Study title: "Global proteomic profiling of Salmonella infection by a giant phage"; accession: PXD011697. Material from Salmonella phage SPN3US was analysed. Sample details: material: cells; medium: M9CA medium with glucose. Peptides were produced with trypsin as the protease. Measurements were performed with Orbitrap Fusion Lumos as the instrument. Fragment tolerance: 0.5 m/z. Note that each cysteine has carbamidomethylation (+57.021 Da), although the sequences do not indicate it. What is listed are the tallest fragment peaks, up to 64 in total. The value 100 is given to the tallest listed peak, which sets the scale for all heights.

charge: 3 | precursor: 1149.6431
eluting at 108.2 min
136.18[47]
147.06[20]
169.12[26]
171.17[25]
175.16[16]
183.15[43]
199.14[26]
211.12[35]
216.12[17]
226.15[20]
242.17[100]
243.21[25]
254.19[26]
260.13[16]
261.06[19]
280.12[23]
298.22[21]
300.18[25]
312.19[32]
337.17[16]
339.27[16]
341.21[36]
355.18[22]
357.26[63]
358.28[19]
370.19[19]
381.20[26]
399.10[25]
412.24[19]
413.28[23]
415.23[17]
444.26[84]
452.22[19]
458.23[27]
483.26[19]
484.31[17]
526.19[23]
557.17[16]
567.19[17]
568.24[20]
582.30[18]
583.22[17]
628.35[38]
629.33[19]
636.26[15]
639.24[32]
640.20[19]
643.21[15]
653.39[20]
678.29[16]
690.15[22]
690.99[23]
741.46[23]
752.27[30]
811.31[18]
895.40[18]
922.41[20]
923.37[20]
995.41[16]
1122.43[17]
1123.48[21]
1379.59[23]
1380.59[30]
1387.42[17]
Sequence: LQVPAGSVGIGGAQTGIYPLSTPGGWQLIGLTPLK
Confidence: very likely
Mods: none; Chemical formula: C159H256N40O45; Calculated monoisotopic mass: 3445.8973 Da; Precursor mass error: +2.9 ppm; Intensity explained: 32%; Bond coverage: 10 of 34
Matched peaks: Y immonium = 136.18, y1 = 147.06, b2 or y2-H2O = 242.17, y2 = 260.13, y3-H2O = 339.27, b3 = 341.21, y3 = 357.26, y3 13C = 358.28, y4 = 458.23, y6 = 628.35, y6 13C = 629.33, b7-NH3 = 636.26, b7 = 653.39, y7 = 741.46, b8 = 752.27, b10 = 922.41